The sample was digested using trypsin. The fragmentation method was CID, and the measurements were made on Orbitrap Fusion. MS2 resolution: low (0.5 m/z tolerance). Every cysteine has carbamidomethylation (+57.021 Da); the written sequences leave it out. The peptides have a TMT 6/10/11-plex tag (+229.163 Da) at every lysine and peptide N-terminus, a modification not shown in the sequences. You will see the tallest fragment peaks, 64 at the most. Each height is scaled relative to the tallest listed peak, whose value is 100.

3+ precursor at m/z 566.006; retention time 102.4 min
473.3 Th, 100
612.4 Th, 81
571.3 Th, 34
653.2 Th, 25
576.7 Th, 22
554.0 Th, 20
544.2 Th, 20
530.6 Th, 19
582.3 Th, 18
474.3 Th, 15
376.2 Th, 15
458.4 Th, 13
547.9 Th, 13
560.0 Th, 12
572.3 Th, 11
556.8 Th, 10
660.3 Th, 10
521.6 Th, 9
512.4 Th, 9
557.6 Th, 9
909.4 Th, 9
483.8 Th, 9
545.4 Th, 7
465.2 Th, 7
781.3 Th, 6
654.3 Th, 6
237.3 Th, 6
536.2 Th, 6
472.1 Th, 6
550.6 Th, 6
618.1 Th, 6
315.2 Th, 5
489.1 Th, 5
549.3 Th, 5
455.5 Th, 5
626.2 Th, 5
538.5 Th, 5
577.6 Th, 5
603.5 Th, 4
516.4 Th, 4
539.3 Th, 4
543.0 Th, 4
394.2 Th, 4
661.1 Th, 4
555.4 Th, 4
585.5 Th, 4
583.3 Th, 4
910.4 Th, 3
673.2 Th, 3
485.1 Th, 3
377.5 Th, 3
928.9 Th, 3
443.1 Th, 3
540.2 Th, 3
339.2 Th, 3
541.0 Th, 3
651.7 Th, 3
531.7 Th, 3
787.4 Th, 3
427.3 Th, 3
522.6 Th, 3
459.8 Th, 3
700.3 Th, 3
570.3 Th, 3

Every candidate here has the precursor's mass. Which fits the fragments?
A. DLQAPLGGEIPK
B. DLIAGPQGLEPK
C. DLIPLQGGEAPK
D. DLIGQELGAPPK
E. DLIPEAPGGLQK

Answer: C
Ion matches (b and y): 6 for A, 5 for B, 11 for C, 6 for D and 3 for E.

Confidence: high, 99%
Assigned peaks:
- 473.3: y2
- 612.4: b10(2+)
- 571.3: b3
- 576.7: b9(2+)
- 544.2: y3
- 474.3: y2 iso1
- 376.2: y1
- 458.4: y7(2+) or b2
- 560.0: precursor-H2O(3+)
- 572.3: b3 iso1
- 512.4: b8(2+)
- 909.4: b6
- 483.8: b7(2+)
- 545.4: y3 iso1
- 781.3: b5
- 394.2: y6(2+)
- 910.4: b6 iso1
- 787.4: y6